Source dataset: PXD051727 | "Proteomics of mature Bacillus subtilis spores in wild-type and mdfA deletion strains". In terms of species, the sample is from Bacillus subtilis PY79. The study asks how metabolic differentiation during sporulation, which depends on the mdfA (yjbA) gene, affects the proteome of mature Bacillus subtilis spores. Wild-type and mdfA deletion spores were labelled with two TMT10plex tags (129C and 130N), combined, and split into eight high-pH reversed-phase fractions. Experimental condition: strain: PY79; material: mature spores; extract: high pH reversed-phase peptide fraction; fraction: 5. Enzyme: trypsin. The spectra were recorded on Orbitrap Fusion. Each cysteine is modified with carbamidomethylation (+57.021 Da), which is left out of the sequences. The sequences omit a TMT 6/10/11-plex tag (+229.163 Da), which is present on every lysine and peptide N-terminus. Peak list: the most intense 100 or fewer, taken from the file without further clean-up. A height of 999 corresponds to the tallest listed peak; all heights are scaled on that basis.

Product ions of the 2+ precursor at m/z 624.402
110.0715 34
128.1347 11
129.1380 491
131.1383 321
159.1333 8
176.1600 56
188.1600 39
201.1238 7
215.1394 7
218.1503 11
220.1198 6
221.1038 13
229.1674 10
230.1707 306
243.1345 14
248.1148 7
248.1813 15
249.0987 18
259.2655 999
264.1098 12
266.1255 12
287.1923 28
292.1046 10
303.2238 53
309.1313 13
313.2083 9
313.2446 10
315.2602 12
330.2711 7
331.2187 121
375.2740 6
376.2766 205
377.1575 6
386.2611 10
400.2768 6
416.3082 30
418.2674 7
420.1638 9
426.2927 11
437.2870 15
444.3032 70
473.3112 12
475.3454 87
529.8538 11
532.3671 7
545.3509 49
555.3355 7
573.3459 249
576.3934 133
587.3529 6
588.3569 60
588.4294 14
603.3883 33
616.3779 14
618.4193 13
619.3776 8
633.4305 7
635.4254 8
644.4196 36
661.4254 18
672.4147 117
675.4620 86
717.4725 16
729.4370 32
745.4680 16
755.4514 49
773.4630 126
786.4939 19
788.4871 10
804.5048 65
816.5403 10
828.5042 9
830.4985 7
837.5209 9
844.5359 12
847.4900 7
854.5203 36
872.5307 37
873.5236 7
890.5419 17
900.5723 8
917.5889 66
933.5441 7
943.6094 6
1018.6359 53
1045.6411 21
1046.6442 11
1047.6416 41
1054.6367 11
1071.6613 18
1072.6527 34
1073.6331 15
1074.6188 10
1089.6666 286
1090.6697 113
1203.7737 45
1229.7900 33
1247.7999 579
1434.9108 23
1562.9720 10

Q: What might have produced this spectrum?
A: TLEVTVK
Confidence in the match: probable, 95%

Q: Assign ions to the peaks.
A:
376.2766: y1
475.3454: y2
576.3934: y3
675.4620: y4
804.5048: y5
917.5889: y6
331.2187: b1
444.3032: b2
573.3459: b3
672.4147: b4
773.4630: b5
872.5307: b6
786.4939: y5-H2O
426.2927: b2-H2O
555.3355: b3-H2O
755.4514: b5-H2O
854.5203: b6-H2O
303.2238: a1
416.3082: a2
545.3509: a3
644.4196: a4
745.4680: a5
844.5359: a6
1247.7999: precursor
230.1707: whole tag
128.1347: reporter
129.1380: reporter
131.1383: reporter

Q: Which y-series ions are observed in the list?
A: y1, y2, y3, y4, y5 and y6.

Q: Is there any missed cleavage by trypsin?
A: Count: 0.

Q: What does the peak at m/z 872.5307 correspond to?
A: m/z 872.5307 corresponds to b6, i.e. the first 6 residues (TLEVTV), charge 1+.